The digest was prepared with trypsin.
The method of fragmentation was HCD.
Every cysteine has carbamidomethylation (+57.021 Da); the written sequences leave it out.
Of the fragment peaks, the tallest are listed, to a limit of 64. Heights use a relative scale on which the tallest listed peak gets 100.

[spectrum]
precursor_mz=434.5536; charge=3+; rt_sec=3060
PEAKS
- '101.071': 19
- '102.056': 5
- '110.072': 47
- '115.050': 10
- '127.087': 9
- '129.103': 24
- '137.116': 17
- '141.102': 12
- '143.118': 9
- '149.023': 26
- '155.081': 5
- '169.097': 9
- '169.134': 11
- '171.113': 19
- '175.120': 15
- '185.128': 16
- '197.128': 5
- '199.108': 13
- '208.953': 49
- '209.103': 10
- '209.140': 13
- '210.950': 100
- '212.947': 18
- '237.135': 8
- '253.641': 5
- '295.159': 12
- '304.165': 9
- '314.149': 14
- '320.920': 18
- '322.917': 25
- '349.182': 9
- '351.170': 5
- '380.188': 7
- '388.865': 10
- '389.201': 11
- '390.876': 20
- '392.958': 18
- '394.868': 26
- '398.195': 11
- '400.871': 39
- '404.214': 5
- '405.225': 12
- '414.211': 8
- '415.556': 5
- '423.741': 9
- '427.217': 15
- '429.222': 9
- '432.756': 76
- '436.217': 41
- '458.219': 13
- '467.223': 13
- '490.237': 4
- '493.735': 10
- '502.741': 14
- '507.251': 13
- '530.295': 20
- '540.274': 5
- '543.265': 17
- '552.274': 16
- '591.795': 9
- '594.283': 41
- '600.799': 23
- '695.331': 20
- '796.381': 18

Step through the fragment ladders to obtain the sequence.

The precursor at m/z 434.5536, charge 3+, has a neutral mass of 1300.639 Da.

Series: y; read from: C-terminus; start: water plus a proton (19.018):
y1 175.120: +156.102 = R
y3 349.182: +174.062 = a mass that would fit S + S
y4 436.217: +87.035 = S
y5 507.251: +71.034 = A
y6 594.283: +87.032 = S
y7 695.331: +101.048 = T
y8 796.381: +101.050 = T
MH+ - last y ion: 505.27 = a stretch of undetermined residues

Reading, N- to C-terminus: {505.27}TTSAS{174.062}R (unresolved stretches are given as masses).

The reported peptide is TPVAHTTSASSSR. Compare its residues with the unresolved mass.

505.27 Da is TPVAH, whose residues add up to 505.265.
174.062 Da is SS, whose residues add up to 174.064.
Total: 1300.637 Da calculated, 1300.639 Da from the precursor.

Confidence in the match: confident
Annotation: H immonium 110.072 | y4 436.217 | y6 594.283 | y12+++ 400.871 | y12++ 600.799 | y7 695.331 | a2 171.113 | y8 796.381 | y11-H2O++ 543.265 | y11++ 552.274 | y1 175.120 | y10++ 502.741 | y5 507.251 | y9-H2O++ 458.219 | b2 199.108 | y9++ 467.223 | internal PVAH 405.225 | b6-H2O++ 295.159 | b8-H2O++ 389.201 | y10-H2O++ 493.735 | y3 349.182 | b6++ 304.165 | y12-H2O++ 591.795 | b5++ 253.641